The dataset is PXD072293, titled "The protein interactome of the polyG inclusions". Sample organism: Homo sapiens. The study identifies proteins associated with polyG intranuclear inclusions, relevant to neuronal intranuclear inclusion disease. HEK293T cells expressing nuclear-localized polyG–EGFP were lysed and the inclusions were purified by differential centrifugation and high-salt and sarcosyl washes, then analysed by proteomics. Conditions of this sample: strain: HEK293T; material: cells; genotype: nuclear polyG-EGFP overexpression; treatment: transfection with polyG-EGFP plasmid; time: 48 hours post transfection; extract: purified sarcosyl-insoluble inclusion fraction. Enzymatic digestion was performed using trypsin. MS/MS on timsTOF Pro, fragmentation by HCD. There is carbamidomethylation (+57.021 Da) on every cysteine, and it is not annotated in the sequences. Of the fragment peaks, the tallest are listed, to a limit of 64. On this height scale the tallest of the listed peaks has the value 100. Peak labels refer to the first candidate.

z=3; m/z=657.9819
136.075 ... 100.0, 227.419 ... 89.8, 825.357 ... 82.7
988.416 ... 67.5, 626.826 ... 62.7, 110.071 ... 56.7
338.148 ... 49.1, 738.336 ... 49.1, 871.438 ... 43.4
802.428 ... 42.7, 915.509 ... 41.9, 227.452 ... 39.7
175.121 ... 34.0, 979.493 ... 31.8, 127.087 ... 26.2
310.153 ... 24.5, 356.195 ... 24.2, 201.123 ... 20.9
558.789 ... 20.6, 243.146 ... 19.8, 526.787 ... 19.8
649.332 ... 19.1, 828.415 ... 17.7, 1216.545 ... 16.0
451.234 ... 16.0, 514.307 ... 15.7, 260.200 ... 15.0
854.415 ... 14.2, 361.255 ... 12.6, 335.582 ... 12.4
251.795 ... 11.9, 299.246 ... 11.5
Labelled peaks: 260.200 [y_2 +LK], 361.255 [y_3 +T], 738.336 [y_6 +GCC], 825.357 [y_7 +S], 988.416 [y_8 +Y], 1216.545 [y_10 +DI], 243.146 [b_2 +AK[+43.0058]], 514.307 [b_5 +ASL], 871.438 [b_9], 854.415 [b_9-NH3], 356.195 [LNGA internal], 136.075 [imm Y]
Putative peptide: AK[+43.0058]ASLNGADIYSGCCTLK (40%); or another sequence or form (60%)
Neutral mass: 1970.924 Da